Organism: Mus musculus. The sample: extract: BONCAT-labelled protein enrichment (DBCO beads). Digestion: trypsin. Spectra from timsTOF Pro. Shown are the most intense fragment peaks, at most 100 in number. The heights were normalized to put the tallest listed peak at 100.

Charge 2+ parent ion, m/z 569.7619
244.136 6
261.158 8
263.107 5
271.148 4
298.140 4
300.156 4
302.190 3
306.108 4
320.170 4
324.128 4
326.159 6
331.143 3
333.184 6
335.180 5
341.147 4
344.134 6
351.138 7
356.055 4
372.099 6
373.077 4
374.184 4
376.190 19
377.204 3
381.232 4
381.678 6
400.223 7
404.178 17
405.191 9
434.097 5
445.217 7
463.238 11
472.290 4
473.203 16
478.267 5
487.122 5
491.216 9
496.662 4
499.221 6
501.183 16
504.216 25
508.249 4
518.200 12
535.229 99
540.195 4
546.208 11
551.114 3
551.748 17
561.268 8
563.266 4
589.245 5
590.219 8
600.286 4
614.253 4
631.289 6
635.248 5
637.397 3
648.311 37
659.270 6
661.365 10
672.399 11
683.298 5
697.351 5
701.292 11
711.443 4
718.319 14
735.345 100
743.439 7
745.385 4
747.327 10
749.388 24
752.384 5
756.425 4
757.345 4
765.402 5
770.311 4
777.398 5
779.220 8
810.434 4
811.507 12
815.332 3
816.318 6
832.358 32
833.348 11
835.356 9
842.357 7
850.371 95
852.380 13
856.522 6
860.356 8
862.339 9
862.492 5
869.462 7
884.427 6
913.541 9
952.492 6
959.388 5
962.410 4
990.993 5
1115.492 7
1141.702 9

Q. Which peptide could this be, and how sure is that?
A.
1. (+27.99)-LFDSIC(+57.02)NNK [fairly confident, 90%]

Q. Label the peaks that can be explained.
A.
mz,ion
735.35,y6
535.23,y4
850.37,y7
648.31,y5
832.36,y7-H2O
376.19,a3
404.18,b3
473.20,b4-H2O
718.32,y6-NH3
518.20,y4-NH3
833.35,y7-NH3
491.22,b4
261.16,y2
860.36,b7-H2O
631.29,y5-NH3
499.22,y8(2+)
271.15,b2-H2O